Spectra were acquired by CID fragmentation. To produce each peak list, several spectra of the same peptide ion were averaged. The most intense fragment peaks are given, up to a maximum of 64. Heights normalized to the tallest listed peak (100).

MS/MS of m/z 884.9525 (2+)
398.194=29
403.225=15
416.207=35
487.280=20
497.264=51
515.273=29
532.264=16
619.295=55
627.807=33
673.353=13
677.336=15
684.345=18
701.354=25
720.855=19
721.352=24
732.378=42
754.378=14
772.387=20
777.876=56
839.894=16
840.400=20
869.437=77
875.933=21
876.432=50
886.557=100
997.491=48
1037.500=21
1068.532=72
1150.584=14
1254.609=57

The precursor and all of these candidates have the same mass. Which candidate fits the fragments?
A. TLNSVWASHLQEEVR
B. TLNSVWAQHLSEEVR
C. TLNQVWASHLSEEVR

B, peptide TLNSVWAQHLSEEVR. Ion matches (b and y): 13 for A, 18 for B and 9 for C.

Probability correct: 99%
Interpreted peaks: 398.194 = b4-18 | 403.225 = y3 | 416.207 = b4 | 487.280 = a5 | 497.264 = b5-18 | 515.273 = b5 | 532.264 = y4 | 619.295 = y5 | 627.807 = y10^2 | 673.353 = a6 | 677.336 = y11^2 | 701.354 = b6 | 720.855 = y12^2 | 721.352 = y12^2 iso1 | 732.378 = y6 | 754.378 = b7-18 | 772.387 = b7 | 777.876 = y13^2 | 869.437 = y7 | 875.933 = p-18^2 | 876.432 = p-17^2 | 997.491 = y8 | 1037.500 = b9 | 1068.532 = y9 | 1150.584 = b10 | 1254.609 = y10